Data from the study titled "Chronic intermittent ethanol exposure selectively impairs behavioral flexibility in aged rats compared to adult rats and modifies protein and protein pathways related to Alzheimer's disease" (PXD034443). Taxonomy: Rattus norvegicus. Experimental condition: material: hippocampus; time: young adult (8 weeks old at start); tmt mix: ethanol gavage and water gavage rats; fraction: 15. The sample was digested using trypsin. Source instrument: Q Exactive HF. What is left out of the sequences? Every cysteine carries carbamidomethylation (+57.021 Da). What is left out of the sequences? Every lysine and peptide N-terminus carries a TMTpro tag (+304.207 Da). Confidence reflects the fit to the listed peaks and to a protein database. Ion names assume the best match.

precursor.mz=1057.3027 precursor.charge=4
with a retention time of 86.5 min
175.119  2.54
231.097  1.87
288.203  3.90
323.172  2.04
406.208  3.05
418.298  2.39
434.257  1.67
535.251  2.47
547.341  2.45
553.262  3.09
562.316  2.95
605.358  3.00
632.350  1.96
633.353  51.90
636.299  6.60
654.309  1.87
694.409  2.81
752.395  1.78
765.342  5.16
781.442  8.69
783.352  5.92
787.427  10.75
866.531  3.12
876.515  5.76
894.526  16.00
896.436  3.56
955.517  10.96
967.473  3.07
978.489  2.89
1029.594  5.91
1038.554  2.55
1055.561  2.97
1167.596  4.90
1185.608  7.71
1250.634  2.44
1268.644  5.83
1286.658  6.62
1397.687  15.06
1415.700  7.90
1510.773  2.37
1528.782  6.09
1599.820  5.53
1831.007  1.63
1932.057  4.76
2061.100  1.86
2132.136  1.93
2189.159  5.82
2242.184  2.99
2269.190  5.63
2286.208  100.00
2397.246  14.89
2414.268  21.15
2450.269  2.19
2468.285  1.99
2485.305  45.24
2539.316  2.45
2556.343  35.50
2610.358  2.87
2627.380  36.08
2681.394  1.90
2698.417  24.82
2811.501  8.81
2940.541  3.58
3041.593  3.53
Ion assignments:
  175.119 y1
  231.097 int(TE)
  288.203 y2
  323.172 int(APGP)
  434.257 b1
  553.262 int(PGPATE)
  562.316 b3
  605.358 a4
  633.353 b4
  752.395 y6
  787.427 b6
  955.517 b8
  978.489 y8
  1038.554 b9-18
  1167.596 b10-18
  1185.608 b10
  1268.644 b11-18
  1286.658 b11
  1397.687 b12-18
  1415.700 b12
  1510.773 b13-18
  1528.782 b13
  1599.820 b14
  1831.007 y16
  1932.057 y17
  2061.100 y18
  2132.136 y19
  2189.159 y20
  2269.190 y21-17
  2286.208 y21
  2397.246 y22-17
  2414.268 y22
  2468.285 y23-17
  2485.305 y23
  2539.316 y24-17
  2556.343 y24
  2610.358 y25-17
  2627.380 y25
  2698.417 y26
  2811.501 y27
  2940.541 y28
  3041.593 y29
Possible sequences: {"EAGAPGPATETELAAAAQPGAETALTLQGLRPETAYELR": "99%"}
Mods: only the fixed ones
Error: -0.2 ppm
Intensity explained: 84%
Order not fixed by the main ion series: A2-G3, P5-G6, P7-A8, T9-E10, A24-R31, P32-E33, T34-E37